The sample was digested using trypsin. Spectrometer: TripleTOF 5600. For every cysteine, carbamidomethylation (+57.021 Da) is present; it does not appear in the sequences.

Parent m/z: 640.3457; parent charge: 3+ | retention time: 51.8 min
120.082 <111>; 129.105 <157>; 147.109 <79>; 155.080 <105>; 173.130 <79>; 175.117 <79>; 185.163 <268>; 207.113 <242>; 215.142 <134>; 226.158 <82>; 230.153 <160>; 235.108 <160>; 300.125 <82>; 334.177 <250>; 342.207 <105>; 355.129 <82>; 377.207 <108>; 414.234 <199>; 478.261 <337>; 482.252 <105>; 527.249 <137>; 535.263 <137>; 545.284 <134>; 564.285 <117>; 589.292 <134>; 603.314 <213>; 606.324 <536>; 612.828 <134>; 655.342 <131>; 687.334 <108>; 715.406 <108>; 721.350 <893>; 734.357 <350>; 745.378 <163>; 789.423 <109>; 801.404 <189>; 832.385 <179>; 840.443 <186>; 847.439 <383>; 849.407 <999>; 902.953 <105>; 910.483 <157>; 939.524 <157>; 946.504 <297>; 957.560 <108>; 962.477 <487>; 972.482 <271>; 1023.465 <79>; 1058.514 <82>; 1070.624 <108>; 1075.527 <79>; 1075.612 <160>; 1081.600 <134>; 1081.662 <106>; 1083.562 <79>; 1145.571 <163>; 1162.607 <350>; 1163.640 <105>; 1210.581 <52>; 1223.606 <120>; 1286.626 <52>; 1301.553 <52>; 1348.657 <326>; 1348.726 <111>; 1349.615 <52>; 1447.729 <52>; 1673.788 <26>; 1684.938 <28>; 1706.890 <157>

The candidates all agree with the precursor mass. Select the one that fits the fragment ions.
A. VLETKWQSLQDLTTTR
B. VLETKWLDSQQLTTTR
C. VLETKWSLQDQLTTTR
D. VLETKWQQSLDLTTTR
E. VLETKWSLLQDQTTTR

It is E, VLETKWSLLQDQTTTR. The counts of b and y ions that match are 7 for A, 7 for B, 8 for C, 7 for D and 12 for E.

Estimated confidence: 99%
Annotated peaks:
y1: 175.117
y4: 478.261
y5: 606.324
y6: 721.350
y7: 849.407
y8: 962.477
y10: 1162.607
y13 2+: 789.423
y14: 1706.890
y15 2+: 910.483
b3: 342.207
b9: 1070.624
y5-NH3: 589.292
y7-NH3: 832.385
y10-NH3: 1145.571
b8-H2O: 939.524
a2: 185.163